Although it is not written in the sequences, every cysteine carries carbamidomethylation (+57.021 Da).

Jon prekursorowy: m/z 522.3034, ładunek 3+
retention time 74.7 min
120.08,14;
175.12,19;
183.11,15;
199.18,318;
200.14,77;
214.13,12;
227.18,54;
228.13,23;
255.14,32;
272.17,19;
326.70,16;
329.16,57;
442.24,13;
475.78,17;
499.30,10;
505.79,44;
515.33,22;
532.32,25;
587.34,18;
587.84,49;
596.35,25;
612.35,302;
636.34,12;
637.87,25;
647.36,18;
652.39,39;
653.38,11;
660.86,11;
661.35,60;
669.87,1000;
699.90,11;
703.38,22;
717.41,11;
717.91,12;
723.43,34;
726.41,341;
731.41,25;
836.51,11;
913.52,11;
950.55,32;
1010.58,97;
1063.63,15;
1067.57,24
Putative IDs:
1. LLN(deam)GRPPLGFLNPR	99%
Mods: deamidation on N3
Formula: C72H117N21O18
Theoretical neutral mass: 1563.8885 Da
Explained intensity: 85%
From protein: Tripeptidyl-peptidase 1 (Tpp1, Q9EQV6)
Residues: 493-506
Precursor neutral mass: 1563.888 Da
Fragment matches: 669.87 y12^2, 726.41 y13^2, 199.18 a2, 612.35 y11^2, 1010.58 y9, 200.14 int(LN-CO), 661.35 y12-NH3^2, 329.16 int(N(deam)GR), 227.18 b2, 505.79 y9^2, 255.14 y2-NH3, 228.13 int(LN), 703.38 y6, 272.17 y2, 175.12 y1, 647.36 b12^2, 120.08 F immonium, 442.24 int(LN(deam)GR), 214.13 int(GR), 913.52 y8, 499.30 y4

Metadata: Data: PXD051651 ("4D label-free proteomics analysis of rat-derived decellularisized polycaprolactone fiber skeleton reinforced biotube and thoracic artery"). The sample under study is from Rattus norvegicus. Sample details: material: decellularized polycaprolactone fiber reinforced biotube. Digestion: trypsin. Instrument and fragmentation method: Orbitrap Fusion, HCD.